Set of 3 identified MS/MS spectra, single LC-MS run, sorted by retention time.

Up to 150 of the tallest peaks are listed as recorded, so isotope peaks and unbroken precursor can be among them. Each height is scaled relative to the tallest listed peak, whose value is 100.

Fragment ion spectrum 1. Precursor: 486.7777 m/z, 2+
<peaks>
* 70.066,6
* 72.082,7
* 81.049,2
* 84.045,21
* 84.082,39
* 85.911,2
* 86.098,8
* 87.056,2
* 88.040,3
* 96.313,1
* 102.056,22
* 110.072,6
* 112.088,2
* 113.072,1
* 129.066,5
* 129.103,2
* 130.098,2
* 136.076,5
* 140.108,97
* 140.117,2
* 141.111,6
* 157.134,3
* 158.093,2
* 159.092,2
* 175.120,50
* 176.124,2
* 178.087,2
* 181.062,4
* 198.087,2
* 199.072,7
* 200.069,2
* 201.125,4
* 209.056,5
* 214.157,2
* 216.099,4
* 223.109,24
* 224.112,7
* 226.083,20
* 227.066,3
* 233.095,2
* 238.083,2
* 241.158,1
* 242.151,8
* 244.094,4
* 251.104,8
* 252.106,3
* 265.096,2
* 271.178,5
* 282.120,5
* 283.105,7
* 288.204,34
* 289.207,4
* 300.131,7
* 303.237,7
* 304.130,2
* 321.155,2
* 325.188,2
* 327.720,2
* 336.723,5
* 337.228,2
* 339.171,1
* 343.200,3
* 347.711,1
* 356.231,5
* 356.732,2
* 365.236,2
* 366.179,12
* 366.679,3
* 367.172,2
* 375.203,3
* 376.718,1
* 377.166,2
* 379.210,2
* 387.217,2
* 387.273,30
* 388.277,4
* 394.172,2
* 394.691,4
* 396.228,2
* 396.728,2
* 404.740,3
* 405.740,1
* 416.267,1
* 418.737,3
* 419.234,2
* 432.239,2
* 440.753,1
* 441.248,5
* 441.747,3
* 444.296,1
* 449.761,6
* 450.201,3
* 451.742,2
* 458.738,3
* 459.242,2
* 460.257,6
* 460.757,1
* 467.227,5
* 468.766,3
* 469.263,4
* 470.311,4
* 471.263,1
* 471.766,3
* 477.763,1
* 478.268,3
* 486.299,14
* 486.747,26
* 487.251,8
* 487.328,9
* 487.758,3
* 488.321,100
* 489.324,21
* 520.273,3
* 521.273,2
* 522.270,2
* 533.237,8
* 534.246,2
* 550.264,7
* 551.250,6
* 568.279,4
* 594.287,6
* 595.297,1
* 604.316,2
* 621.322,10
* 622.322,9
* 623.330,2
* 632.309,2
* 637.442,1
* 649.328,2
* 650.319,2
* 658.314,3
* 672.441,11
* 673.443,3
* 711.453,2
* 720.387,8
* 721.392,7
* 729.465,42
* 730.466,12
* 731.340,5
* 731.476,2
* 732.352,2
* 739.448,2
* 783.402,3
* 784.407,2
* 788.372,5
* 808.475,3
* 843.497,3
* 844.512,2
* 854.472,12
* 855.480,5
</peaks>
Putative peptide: ENGK[Propionyl]TVIR
Certainty: highly likely
Peak labels: y1 +R = 175.120; y2 +I = 288.204; y3 +V = 387.273; y5 +K[Propionyl]T = 672.441; y5(2+) = 336.723; y6 +G = 729.465; y6(2+) = 365.236; b2 +EN = 244.094; y1-NH3 = 158.093; y2-NH3 = 271.178; y4-H2O = 470.311; y5-H2O(2+) = 327.720; y6-H2O = 711.453; y6-H2O(2+) = 356.231; b2-H2O = 226.083; b2-NH3 = 227.066; b3-H2O = 283.105; b4-H2O = 467.227; b5-H2O = 568.279; a1 = 102.056; a2 = 216.099; prec-NH3(2+) = 478.268; int. GK[Propionyl]T-H2O = 325.188; int. GK[Propionyl]T = 343.200; immonium V = 72.082; immonium E-H2O = 84.045; immonium L/I = 86.098; immonium N = 87.056; immonium R-NH3 = 112.088; y1 iso1 = 176.124; y2 iso1 = 289.207; y5(2+) iso1 = 337.228; y6-H2O(2+) iso1 = 356.732; y3 iso1 = 388.277; y5 iso1 = 673.443; y6 iso1 = 730.466; y6 iso2 = 731.476

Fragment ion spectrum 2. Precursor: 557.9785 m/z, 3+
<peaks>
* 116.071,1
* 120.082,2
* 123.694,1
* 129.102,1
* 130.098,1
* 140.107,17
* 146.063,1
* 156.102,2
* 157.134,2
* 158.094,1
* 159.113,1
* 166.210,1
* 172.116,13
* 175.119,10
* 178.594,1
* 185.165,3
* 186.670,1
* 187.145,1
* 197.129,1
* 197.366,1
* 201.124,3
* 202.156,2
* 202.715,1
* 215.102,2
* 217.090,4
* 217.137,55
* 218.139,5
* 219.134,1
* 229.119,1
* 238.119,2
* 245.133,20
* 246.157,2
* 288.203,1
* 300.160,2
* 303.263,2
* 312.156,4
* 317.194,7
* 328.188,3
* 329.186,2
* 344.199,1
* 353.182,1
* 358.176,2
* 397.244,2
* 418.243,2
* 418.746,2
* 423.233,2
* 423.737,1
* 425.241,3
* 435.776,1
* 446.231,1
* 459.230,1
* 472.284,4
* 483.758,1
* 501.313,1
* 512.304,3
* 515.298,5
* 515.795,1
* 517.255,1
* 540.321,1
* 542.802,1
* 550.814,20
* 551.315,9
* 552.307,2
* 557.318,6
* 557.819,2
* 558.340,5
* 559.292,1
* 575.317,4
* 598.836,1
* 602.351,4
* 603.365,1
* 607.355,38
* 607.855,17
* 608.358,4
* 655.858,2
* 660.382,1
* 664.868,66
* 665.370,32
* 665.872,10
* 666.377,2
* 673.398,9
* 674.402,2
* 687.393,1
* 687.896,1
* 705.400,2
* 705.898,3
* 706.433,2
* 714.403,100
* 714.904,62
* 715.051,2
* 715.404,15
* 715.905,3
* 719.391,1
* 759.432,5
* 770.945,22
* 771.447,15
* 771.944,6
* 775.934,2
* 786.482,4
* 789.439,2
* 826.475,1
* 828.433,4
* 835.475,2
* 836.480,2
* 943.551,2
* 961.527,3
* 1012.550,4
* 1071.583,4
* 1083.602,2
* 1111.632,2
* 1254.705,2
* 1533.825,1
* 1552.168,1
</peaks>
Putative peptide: MLVDLAK[Propionyl]SRGVEAAR
Certainty: highly likely
Peak labels: y1 +R = 175.119; y2 +A = 246.157; y3 +A = 317.194; y8(2+) = 423.233; y9(2+) +K[Propionyl] = 515.298; y10(2+) +A = 550.814; y11(2+) +L = 607.355; y12(2+) +D = 664.868; y13(2+) +V = 714.403; y14(2+) +L = 770.945; b2 +ML = 245.133; b3 +V = 344.199; b4 +D = 459.230; y1-NH3 = 158.094; y8-NH3 = 828.433; y9-NH3 = 1012.550; y10-NH3 = 1083.602; y11-NH3(2+) = 598.836; y12-H2O(2+) = 655.858; y13-H2O(2+) = 705.400; a2 = 217.137; prec-NH3(3+) = 552.307; int. DL-CO = 201.124; int. VD = 215.102; int. DL = 229.119; int. LVD = 328.188; a2 iso1 = 218.139; y8(2+) iso1 = 423.737; y9(2+) iso1 = 515.795; y10(2+) iso1 = 551.315; y11(2+) iso1 = 607.855; y11(2+) iso2 = 608.358; y12(2+) iso1 = 665.370; y12(2+) iso2 = 665.872; y12(2+) iso3 = 666.377; y13-H2O(2+) iso1 = 705.898; y13(2+) iso1 = 714.904; y13(2+) iso2 = 715.404; y13(2+) iso3 = 715.905; y14(2+) iso1 = 771.447; y14(2+) iso2 = 771.944

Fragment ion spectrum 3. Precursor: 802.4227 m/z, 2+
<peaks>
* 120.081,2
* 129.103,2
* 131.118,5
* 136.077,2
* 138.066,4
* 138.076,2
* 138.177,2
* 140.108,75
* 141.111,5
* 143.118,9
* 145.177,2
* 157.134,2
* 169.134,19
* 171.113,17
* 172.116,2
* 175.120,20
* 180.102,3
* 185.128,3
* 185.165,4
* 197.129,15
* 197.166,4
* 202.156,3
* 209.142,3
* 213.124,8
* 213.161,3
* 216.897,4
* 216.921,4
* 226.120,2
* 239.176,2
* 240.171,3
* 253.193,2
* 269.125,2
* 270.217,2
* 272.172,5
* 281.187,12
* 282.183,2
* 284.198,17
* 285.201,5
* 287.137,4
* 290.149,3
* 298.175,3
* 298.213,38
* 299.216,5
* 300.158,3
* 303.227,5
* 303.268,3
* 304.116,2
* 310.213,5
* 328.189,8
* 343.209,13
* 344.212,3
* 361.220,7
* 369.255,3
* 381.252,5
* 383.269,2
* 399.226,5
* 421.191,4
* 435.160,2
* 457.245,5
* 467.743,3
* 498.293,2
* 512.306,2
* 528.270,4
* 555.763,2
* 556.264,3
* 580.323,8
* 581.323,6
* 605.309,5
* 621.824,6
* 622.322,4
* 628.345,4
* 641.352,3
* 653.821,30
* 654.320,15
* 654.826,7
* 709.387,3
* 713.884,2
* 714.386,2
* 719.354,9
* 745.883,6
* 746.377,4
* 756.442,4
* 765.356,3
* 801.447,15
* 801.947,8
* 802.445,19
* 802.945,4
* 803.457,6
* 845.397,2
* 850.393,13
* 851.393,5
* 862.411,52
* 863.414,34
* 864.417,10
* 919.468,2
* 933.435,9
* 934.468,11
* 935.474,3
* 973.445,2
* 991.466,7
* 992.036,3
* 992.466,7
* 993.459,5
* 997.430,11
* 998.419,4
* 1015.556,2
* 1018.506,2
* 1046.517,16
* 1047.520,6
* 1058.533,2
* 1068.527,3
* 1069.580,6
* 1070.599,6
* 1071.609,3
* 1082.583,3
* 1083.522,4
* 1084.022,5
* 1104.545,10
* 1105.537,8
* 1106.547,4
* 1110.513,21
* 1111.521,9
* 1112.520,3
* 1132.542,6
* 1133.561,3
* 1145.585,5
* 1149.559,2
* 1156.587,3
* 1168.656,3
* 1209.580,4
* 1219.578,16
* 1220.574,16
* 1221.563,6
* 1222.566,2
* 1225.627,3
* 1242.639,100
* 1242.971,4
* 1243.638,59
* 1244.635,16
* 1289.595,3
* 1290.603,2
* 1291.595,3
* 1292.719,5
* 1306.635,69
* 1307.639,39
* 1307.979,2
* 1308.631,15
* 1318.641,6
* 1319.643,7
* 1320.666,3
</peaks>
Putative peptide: IK[Propionyl]PVLM[Oxidation]MNK[Propionyl]MDR
Certainty: highly likely
Peak labels: y1 +R = 175.120; y2 +D = 290.149; y3 +M = 421.191; y4 +K[Propionyl] = 605.309; y5 +N = 719.354; y6 +M = 850.393; y7 +M[Oxidation] = 997.430; y8 +L = 1110.513; y8(2+) = 555.763; y9 +V = 1209.580; y10 +P = 1306.635; y10(2+) = 653.821; y11(2+) +K[Propionyl] = 745.883; b2 +IK[Propionyl] = 298.213; y7-CH4SO = 933.435; y8-CH4SO = 1046.517; y9-CH4SO = 1145.585; y10-CH4SO = 1242.639; y10-CH4SO(2+) = 621.824; y11-CH4SO(2+) = 713.884; b2-NH3 = 281.187; a2 = 270.217; int. PVL = 310.213; int. K[Propionyl]PV = 381.252; b2 iso1 = 299.216; y10-CH4SO(2+) iso1 = 622.322; y10(2+) iso1 = 654.320; y10(2+) iso2 = 654.826; y11-CH4SO(2+) iso1 = 714.386; y6 iso1 = 851.393; y8-CH4SO iso1 = 1047.520; y8 iso1 = 1111.521; y8 iso2 = 1112.520; y10-CH4SO iso1 = 1243.638; y10-CH4SO iso2 = 1244.635; y10 iso1 = 1307.639; y10 iso2 = 1308.631

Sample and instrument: Sample: Homo sapiens. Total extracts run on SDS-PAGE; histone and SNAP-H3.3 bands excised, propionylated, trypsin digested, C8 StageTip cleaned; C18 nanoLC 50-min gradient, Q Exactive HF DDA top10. The sample: strain: U2OS; material: cells (histone gel bands from total extract). Enzymatic digestion was performed using trypsin. The instrument was Q Exactive HF, and the fragmentation method was HCD.